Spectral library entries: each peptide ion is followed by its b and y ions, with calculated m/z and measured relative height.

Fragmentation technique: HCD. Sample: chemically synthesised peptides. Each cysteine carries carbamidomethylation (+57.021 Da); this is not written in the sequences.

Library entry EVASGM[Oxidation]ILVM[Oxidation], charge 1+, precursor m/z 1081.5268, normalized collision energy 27
166.053;170 "y1"
265.122;280 "y2"
300.155;20 "b3"
378.206;210 "y3"
444.209;60 "b5"
491.290;250 "y4"
591.244;610 "b6"
638.325;70 "y5"
695.347;70 "y6"
704.328;1000 "b7"
782.379;140 "y7"
817.412;900 "b8"
853.416;130 "y8"
916.481;460 "b9"

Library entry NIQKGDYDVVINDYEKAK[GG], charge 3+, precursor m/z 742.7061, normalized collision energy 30
228.134;210 "b2"
261.156;160 "y1"
332.193;170 "y2"
356.193;70 "b3"
434.214;20 "y6++"
460.288;380 "y3"
467.717;270 "b8++"
484.288;30 "b4"
491.235;60 "y7++"
517.251;240 "b9++"
547.777;70 "y8++"
566.785;60 "b10++"
589.330;260 "y4"
623.327;20 "b11++"
656.336;60 "b6"
752.394;430 "y5"
819.400;50 "b7"
867.421;480 "y6"
934.427;910 "b8"
981.464;1000 "y7"
983.481;100 "b17++"
999.992;30 "y16++"
1033.495;800 "b9"
1094.548;490 "y8"
1132.563;500 "b10"
1193.616;70 "y9"
1245.647;30 "b11"

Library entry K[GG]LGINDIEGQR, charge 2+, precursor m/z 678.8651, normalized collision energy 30
175.119;70 "y1"
303.178;10 "y2"
356.229;170 "b2"
360.199;140 "y3"
413.251;80 "b3"
489.242;100 "y4"
526.335;80 "b4"
602.326;140 "y5"
640.378;10 "b5"
717.353;90 "y6"
755.405;20 "b6"
831.396;370 "y7"
868.489;20 "b7"
944.480;100 "y8"
997.531;20 "b8"
1001.501;1000 "y9"
1114.585;190 "y10"